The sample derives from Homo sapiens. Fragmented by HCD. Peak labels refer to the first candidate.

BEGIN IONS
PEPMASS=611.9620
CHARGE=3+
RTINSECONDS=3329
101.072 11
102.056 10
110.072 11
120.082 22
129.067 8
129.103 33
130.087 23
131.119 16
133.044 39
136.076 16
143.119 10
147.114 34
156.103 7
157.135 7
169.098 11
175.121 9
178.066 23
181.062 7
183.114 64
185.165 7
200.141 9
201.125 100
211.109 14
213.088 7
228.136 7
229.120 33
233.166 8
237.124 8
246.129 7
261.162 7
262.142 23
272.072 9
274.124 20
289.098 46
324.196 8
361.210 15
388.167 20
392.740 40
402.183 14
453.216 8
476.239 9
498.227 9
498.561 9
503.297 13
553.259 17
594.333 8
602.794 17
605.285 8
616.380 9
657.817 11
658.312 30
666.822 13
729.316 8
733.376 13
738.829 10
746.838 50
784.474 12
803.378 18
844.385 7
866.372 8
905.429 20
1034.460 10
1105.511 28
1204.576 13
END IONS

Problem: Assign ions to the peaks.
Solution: 147.114 y1+ +K, 262.142 y2+ +D, 361.210 y3+ +V, 476.239 y4+ +D, 605.285 y5+ +E, 733.376 y6+ +K, 905.429 y8+ +GD, 453.216 y8++, 1034.460 y9+ +E, 1105.511 y10+ +A, 553.259 y10++, 1204.576 y11+ +V, 602.794 y11++, 666.822 y12++ +Q, 746.838 y13++ +C(cam), 498.227 y13+++, 803.378 y14++ +I, 229.120 b2+ +EV, 844.385 b15++, 129.103 y1-H2O+, 130.087 y1-NH3+, 657.817 y12-H2O++, 658.312 y12-NH3++, 211.109 b2-H2O+, 324.196 b3-H2O+, 102.056 a1+, 201.125 a2+, 200.141 int QV-CO, 228.136 int QV, 246.129 int IC(cam)-CO, 274.124 int IC(cam), 289.098 int C(cam)Q, 388.167 int C(cam)QV, 402.183 int IC(cam)Q, 101.072 immonium Q, 133.044 immonium C(cam), 498.561 y13+++ isotope

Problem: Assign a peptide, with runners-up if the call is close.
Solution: EVIC(cam)QVAEGDKEDVDK, 99%